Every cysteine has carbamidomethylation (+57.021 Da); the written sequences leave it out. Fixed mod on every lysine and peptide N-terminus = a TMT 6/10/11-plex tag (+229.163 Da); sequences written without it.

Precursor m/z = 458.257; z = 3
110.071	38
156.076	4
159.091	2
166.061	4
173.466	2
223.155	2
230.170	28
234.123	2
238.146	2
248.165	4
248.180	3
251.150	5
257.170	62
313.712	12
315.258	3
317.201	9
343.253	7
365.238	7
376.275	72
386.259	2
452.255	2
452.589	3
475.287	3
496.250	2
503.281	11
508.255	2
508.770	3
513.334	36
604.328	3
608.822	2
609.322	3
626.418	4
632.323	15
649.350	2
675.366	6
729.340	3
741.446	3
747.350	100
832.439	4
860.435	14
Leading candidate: SWEDLHK
Reliability: confident
Not ruled out: none in contention
Calculated monoisotopic mass: 1371.7552 Da
Share of listed intensity explained: 88%
Backbone bonds with an ion: 6 of 6
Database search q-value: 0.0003
Protein: Large ribosomal subunit protein uL29m (CTHT_0029680, G0S8F3)
Precursor neutral mass: 1371.749 Da
Assignments: 110.071 imm(H), 159.091 imm(W), 223.155 int. LH-CO, 230.170 cleaved tag, 251.150 int. LH, 257.170 y2++, 313.712 y3++, 317.201 b1, 376.275 y1, 452.255 prec-H2O+++, 452.589 prec-H2O+++ M+1, 475.287 a2, 503.281 b2, 513.334 y2, 604.328 a3, 626.418 y3, 632.323 b3, 729.340 b4-H2O, 741.446 y4, 747.350 b4, 832.439 a5, 860.435 b5

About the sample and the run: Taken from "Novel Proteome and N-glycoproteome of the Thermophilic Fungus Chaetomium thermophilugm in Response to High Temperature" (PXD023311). The material is from Thermochaetoides thermophila. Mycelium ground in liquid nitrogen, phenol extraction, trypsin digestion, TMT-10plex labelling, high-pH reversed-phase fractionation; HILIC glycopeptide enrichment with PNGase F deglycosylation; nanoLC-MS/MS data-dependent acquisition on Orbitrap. Sample conditions: strain: CGMCC 3.17990; material: mycelium; medium: CCM medium; time: 3 days growth; temperature: 30, 50 and 55 °C mixed in one TMT set; fraction: 18. Proteolytic enzyme: trypsin. Instrument: Q Exactive Plus (fragmentation by HCD).